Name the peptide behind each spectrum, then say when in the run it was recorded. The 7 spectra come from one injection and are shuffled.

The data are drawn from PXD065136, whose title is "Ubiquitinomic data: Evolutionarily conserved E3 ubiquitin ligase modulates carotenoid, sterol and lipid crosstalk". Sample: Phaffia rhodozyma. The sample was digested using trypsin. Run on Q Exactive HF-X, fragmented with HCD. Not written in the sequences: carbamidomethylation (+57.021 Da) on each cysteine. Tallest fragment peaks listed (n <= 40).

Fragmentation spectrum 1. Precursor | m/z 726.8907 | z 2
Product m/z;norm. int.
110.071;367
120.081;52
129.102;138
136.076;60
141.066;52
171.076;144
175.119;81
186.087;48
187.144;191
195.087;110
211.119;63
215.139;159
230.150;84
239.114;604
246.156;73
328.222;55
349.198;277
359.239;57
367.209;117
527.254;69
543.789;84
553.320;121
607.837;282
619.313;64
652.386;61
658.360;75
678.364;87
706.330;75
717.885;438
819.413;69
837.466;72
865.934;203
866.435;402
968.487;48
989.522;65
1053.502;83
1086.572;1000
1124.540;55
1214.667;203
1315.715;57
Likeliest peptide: HTKPGLLSMANAGR [confident, 99%]
Peak annotations: 110.07 (imm. H), 175.12 (y1), 186.09 (int(AN)), 211.12 (a2), 230.15 (int(TK)), 239.11 (b2), 349.20 (b3-H2O), 367.21 (b3), 543.79 (y11++), 607.84 (y12++), 658.36 (y13++), 706.33 (y7), 717.89 (precursor-H2O++), 819.41 (y8), 989.52 (y10), 1086.57 (y11), 1214.67 (y12), 1315.72 (y13)
Retention time: 38.6 min

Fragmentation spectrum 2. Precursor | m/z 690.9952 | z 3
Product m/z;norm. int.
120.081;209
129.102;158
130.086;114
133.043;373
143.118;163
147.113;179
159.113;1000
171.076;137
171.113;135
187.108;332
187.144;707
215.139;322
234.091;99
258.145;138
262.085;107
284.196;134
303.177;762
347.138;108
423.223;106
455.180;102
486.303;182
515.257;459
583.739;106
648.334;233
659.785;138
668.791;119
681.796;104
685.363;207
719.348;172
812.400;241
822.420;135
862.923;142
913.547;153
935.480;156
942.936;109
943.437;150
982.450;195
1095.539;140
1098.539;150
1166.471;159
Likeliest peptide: SVCTSVNEVICHGIPDQR [confident, 99%]
Peak annotations: 133.04 (imm. C(cam)), 143.12 (int(GI-CO)), 159.11 (a2), 171.11 (int(GI)), 187.11 (b2), 234.09 (int(CT-CO)), 262.09 (int(CT)), 303.18 (y2), 347.14 (b3), 515.26 (y4), 685.36 (y6), 719.35 (y12++), 812.40 (y14++), 822.42 (y7), 862.92 (y15++), 942.94 (y16++), 943.44 (y16++ iso1), 982.45 (y8), 1095.54 (y9)
Retention time: 76.8 min

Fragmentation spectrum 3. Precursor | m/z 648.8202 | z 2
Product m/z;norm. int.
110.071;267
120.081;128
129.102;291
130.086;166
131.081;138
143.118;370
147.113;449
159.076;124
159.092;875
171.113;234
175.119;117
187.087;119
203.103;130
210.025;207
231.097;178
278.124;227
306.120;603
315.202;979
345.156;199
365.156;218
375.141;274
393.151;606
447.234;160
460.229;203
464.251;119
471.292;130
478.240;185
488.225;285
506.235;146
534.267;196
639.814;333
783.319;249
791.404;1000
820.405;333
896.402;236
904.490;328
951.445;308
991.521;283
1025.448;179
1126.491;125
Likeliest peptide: [Gln->pyro-Glu]-QGHSIGSLSGGWK [confident, 99%]
Peak annotations: 110.07 (imm. H), 129.10 (y1-H2O), 130.09 (y1-NH3), 143.12 (int(IG-CO)), 147.11 (y1), 159.09 (imm. W), 171.11 (int(IG)), 278.12 (a3), 306.12 (b3), 365.16 (a4), 375.14 (b4-H2O), 393.15 (b4), 447.23 (y4), 478.24 (a5), 488.23 (b5-H2O), 506.24 (b5), 534.27 (y5), 639.81 (precursor-H2O++), 791.40 (y8), 904.49 (y9), 991.52 (y10)
Retention time: 63.5 min

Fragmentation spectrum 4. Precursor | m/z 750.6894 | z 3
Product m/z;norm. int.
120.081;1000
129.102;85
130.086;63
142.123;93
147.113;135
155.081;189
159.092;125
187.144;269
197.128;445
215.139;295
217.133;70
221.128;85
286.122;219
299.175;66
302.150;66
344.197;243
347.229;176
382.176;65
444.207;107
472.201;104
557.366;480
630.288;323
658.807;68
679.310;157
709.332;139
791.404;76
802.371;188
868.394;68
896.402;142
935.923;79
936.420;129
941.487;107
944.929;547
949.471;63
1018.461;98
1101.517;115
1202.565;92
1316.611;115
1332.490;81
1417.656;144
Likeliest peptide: ITFPGMWTNTCCSHPLSIK [confident, 99%]
Peak annotations: 120.08 (imm. F), 129.10 (y1-H2O), 130.09 (y1-NH3), 147.11 (y1), 155.08 (int(PG)), 159.09 (imm. W), 187.14 (a2), 197.13 (b2-H2O), 215.14 (b2), 286.12 (int(PGM)), 302.15 (int(FPG)), 344.20 (b3-H2O), 347.23 (y3), 472.20 (int(PGMW)), 557.37 (y5), 630.29 (y16+++), 658.81 (y11++), 679.31 (y17+++), 709.33 (y12++), 802.37 (y13++), 896.40 (y15++), 935.92 (y16-H2O++), 936.42 (y16-NH3++), 941.49 (y8), 944.93 (y16++), 1018.46 (y17++), 1101.52 (y9), 1202.57 (y10), 1316.61 (y11), 1417.66 (y12)
Retention time: 85.0 min

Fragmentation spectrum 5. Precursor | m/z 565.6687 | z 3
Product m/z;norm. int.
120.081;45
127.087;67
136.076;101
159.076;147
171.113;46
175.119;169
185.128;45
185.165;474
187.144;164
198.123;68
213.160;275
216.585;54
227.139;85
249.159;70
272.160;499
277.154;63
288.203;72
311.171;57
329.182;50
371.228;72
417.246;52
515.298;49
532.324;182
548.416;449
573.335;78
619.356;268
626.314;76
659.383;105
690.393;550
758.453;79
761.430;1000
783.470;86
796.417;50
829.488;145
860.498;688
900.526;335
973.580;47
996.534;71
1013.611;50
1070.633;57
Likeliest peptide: VLIANNGIAAVK[GG]EIR [confident, 99%]
Peak annotations: 175.12 (y1), 185.17 (a2), 213.16 (b2), 288.20 (y2), 417.25 (y3), 659.38 (y4), 758.45 (y5), 829.49 (y6), 900.53 (y7), 1013.61 (y8), 1070.63 (y9)
Retention time: 73.1 min

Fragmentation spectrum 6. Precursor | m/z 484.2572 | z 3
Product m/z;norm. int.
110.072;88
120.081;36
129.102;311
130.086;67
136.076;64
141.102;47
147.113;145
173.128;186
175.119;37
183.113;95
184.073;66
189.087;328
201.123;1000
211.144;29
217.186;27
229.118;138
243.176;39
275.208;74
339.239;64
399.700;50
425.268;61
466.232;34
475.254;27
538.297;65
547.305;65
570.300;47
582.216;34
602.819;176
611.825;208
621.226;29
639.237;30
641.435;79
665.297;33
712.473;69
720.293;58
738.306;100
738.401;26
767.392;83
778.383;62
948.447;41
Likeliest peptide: DLEEDHAGVPLKK [confident, 99%]
Peak annotations: 110.07 (imm. H), 129.10 (y1-H2O), 130.09 (y1-NH3), 147.11 (y1), 201.12 (a2), 211.14 (int(PL)), 229.12 (b2), 243.18 (y4++), 275.21 (y2), 339.24 (int(PLK)), 425.27 (y8++), 538.30 (y10-H2O++), 547.31 (y10++), 602.82 (y11-H2O++), 611.83 (y11++), 641.44 (y6), 712.47 (y7)
Retention time: 32.7 min

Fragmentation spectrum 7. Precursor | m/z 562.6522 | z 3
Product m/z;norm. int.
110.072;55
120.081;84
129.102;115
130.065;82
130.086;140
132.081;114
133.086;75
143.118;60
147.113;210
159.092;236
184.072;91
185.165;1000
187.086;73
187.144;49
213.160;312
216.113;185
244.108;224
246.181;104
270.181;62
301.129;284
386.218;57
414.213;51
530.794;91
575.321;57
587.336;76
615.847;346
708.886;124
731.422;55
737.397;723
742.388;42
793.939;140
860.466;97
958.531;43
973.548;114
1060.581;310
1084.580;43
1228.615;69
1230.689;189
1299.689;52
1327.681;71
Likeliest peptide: VLGWGLSLERPTMVK [confident, 99%]
Peak annotations: 129.10 (y1-H2O), 130.09 (y1-NH3), 147.11 (y1), 159.09 (imm. W), 185.17 (a2), 213.16 (b2), 216.11 (int(GW-CO)), 244.11 (int(GW)), 246.18 (y2), 270.18 (b3), 301.13 (int(GWG)), 414.21 (int(LGWG)), 530.79 (y9++), 575.32 (y5), 587.34 (y10++), 615.85 (y11++), 708.89 (y12++), 731.42 (y6), 737.40 (y13++), 793.94 (y14++), 860.47 (y7), 973.55 (y8), 1060.58 (y9), 1230.69 (y11)
Retention time: 84.6 min